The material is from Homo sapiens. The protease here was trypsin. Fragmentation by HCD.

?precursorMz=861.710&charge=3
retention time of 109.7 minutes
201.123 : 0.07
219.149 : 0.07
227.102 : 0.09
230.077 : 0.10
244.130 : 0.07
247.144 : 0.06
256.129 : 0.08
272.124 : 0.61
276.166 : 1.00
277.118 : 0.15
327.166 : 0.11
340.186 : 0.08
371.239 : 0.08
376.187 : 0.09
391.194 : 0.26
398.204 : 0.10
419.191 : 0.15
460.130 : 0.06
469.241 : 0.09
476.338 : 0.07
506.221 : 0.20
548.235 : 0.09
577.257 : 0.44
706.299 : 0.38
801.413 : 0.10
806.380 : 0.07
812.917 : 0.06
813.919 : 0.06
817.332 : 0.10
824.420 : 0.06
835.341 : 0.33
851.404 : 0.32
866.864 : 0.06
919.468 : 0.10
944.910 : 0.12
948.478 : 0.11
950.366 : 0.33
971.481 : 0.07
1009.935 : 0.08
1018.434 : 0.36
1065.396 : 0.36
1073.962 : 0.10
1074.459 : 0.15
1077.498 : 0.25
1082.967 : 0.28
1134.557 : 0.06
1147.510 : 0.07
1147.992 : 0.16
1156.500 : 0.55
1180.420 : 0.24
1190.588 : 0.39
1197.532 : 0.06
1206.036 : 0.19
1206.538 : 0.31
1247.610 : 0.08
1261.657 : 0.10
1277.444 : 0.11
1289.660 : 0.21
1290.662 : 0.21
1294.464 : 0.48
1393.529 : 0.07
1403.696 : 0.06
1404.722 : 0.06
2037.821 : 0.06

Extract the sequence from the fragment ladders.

The precursor sits at m/z 861.710 with charge 3+, so the neutral mass is 2582.108 Da.

y ladder, read from the C-terminal end, beginning with water plus a proton (19.018):
y2 276.166: +257.148 = a gap (could be E + K, or R + T, in either order)
y3 391.194: +115.028 = D
y4 506.221: +115.027 = D
y5 577.257: +71.036 = A
y6 706.299: +129.042 = E
y7 835.341: +129.042 = E
y8 950.366: +115.025 = D
y9 1065.396: +115.030 = D
y10 1180.420: +115.024 = D
y11 1294.464: +114.044 = N
y12 1393.529: +99.065 = V
Mass difference, last y ion to MH+: 1189.59 = a gap, left open

Start at 1.007 (a proton) and follow the b series from the N-terminus:
b2 272.124: +271.117 = a gap (could be D + R, in either order)
b3 419.191: +147.067 = F
b4 548.235: +129.044 = E
b6 851.404: +303.169 = a gap (could be F + R, in either order)
b8 1077.498: +226.094 = a gap (could be E + P, in either order)
b9 1190.588: +113.090 = L/I
b10 1289.660: +99.072 = V
b11 1403.696: +114.036 = N

The steps fix (271.117 Da)FE(303.169 Da)(226.094 Da)LVNDDDEEADD(257.148 Da), where a mass stands for residues that they leave open. L stands for leucine or isoleucine, which have the same mass.

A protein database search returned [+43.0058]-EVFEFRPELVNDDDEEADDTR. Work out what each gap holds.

271.117 Da is [+43.0058]-EV, whose residues add up to 271.117.
303.169 Da is FR, whose residues add up to 303.170.
226.094 Da is PE, whose residues add up to 226.095.
257.148 Da is TR, whose residues add up to 257.149.
The whole peptide comes to 2582.104 Da, against 2582.108 measured.

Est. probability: 0.99
Annotation:
219.149,internal VF-28
227.102,internal PE
230.077,internal ND
244.130,a2
247.144,internal VF
272.124,b2
276.166,y2
277.118,internal FE
340.186,internal PEL
376.187,internal VFE
391.194,y3
419.191,b3
460.130,internal NDDD
506.221,y4
548.235,b4
577.257,y5
706.299,y6
817.332,y7-18
835.341,y7
851.404,b6
866.864,y15(2+)
944.910,y16(2+)
950.366,y8
1009.935,y17-17(2+)
1065.396,y9
1073.962,y18-18(2+)
1074.459,y18-17(2+)
1077.498,b8
1082.967,y18(2+)
1147.992,y19-17(2+)
1156.500,y19(2+)
1180.420,y10
1190.588,b9
1206.036,y20(2+)
1206.538,y20(2+)+i
1261.657,a10
1277.444,y11-17
1289.660,b10
1290.662,b10+i
1294.464,y11
1393.529,y12
1403.696,b11